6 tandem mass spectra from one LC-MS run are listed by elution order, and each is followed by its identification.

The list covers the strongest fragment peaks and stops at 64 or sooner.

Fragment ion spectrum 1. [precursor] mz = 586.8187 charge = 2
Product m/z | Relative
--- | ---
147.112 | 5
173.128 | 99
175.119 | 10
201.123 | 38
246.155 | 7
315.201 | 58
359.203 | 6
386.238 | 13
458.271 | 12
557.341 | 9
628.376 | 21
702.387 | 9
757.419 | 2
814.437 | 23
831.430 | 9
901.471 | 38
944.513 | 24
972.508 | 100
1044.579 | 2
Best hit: TVASGEAVVSPR
ID confidence: near certain, 99%
Other contenders: none
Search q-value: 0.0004
Marked peaks: 175.119: y1, 359.203: y3, 458.271: y4, 557.341: y5, 628.376: y6, 757.419: y7, 972.508: y10, 201.123: b2, 814.437: b9, 173.128: a2

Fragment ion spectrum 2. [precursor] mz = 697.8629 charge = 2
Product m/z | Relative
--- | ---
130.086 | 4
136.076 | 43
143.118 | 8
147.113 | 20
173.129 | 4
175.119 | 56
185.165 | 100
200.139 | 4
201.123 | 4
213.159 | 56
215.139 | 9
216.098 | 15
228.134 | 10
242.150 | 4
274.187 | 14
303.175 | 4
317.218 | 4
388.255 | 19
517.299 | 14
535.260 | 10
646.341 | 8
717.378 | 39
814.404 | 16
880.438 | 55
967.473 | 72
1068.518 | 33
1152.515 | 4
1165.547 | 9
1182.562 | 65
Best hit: VLNTSYAEEAGLK
ID confidence: near certain, 99%
Other contenders: none
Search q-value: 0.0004
Marked peaks: 147.113: y1, 317.218: y3, 388.255: y4, 517.299: y5, 646.341: y6, 717.378: y7, 880.438: y8, 967.473: y9, 1068.518: y10, 1182.562: y11, 213.159: b2, 130.086: y1-NH3, 1165.547: y11-NH3, 185.165: a2, 200.139: internal-LN-CO, 216.098: internal-NT, 228.134: internal-LN, 242.150: internal-AGL, 136.076: Y immonium

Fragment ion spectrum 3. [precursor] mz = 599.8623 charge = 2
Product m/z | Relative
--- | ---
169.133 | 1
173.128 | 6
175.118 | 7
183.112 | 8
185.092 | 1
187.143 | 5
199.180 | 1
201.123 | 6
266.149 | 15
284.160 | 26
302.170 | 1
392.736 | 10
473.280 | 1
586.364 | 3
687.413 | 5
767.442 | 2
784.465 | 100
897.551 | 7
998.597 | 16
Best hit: VTTLPTLQVAR
ID confidence: near certain, 99%
Other contenders: none
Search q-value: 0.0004
Marked peaks: 175.118: y1, 473.280: y4, 586.364: y5, 687.413: y6, 784.465: y7, 392.736: y7^2, 897.551: y8, 998.597: y9, 201.123: b2, 302.170: b3, 767.442: y7-NH3, 183.112: b2-H2O, 284.160: b3-H2O, 173.128: a2

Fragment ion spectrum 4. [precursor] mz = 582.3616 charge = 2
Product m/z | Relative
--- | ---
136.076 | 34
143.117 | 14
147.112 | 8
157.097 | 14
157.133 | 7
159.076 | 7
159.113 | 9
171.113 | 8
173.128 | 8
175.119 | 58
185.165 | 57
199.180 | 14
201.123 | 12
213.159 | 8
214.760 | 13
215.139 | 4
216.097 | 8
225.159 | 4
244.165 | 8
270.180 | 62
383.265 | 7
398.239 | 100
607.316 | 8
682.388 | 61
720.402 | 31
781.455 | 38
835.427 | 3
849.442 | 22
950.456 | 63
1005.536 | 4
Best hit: GVLIVGGAVPGPK
ID confidence: near certain, 99%
Other contenders: none
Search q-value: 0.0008
Marked peaks: 147.112: y1, 244.165: y2, 398.239: y4, 682.388: y8, 781.455: y9, 157.097: b2, 270.180: b3, 383.265: b4, 143.117: internal-AV-CO, 171.113: internal-AV, 185.165: internal-VL-CO, 213.159: internal-VL

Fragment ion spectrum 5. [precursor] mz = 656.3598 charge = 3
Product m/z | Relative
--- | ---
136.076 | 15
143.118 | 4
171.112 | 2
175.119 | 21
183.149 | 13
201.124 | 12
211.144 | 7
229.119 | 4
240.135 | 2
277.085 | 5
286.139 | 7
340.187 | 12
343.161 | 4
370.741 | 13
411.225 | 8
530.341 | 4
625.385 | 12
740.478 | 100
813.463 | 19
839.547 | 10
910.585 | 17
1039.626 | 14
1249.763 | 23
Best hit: GDLGVEM[Oxidation]PLEAVPLVQKR
ID confidence: near certain, 99%
Other contenders: none
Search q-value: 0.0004
Marked peaks: 175.119: y1, 530.341: y4, 740.478: y6, 370.741: y6^2, 839.547: y7, 910.585: y8, 1039.626: y9, 1249.763: y11, 625.385: y11^2, 286.139: b3, 343.161: b4, 143.118: internal-LG-CO, 171.112: internal-LG, 183.149: internal-PL-CO, 201.124: internal-DL-CO, 211.144: internal-PL, 229.119: internal-DL, 277.085: internal-EM[Oxidation], 340.187: internal-PLE, 411.225: internal-PLEA

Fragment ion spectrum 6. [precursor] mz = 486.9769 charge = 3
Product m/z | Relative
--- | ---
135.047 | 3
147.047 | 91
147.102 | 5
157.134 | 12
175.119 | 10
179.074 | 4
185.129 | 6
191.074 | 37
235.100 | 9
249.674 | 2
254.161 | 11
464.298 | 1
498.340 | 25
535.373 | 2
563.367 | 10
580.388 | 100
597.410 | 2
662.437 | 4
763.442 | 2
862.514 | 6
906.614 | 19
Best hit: LADPRPIVVPILR
ID confidence: near certain, 99%
Other contenders: none
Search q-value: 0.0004
Marked peaks: 175.119: y1, 498.340: y4, 249.674: y4^2, 597.410: y5, 906.614: y8, 580.388: y10^2, 185.129: b2, 763.442: b7, 862.514: b8, 157.134: a2, 254.161: internal-PR, 464.298: internal-PRPI, 563.367: internal-PRPIV, 662.437: internal-PRPIVV

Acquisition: Sample conditions: organism: Homo sapiens (ancient); material: dental calculus; extract: demineralized, SP3 protein extraction. Cleaved with trypsin. The instrument in this experiment was Q Exactive.